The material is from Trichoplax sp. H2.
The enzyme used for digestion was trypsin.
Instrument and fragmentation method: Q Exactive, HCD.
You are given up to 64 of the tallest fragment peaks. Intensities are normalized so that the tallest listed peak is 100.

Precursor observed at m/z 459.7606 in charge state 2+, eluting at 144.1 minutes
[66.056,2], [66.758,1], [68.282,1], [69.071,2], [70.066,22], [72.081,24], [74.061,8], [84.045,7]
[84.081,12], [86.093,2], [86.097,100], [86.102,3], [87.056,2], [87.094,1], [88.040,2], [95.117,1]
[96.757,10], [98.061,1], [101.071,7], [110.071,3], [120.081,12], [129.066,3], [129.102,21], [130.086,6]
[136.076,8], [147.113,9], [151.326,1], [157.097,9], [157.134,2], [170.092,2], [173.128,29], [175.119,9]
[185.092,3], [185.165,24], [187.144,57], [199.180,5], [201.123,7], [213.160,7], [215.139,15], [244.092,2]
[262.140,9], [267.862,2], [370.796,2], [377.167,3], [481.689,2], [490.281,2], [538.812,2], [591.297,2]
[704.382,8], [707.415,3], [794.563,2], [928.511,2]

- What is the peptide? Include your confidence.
  TLLTLDDK
How sure: 0.99

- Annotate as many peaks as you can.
  147.113 [y1], 262.140 [y2], 377.167 [y3], 591.297 [y5], 704.382 [y6], 215.139 [b2], 129.102 [y1-H2O], 130.086 [y1-NH3], 74.061 [a1], 187.144 [a2], 84.081 [imm K-NH3], 86.097 [imm L/I], 88.040 [imm D]

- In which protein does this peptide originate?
  Small ribosomal subunit protein uS4 (TRIADDRAFT_35517, B3RPS2, Trichoplax adhaerens), residues 56 to 63.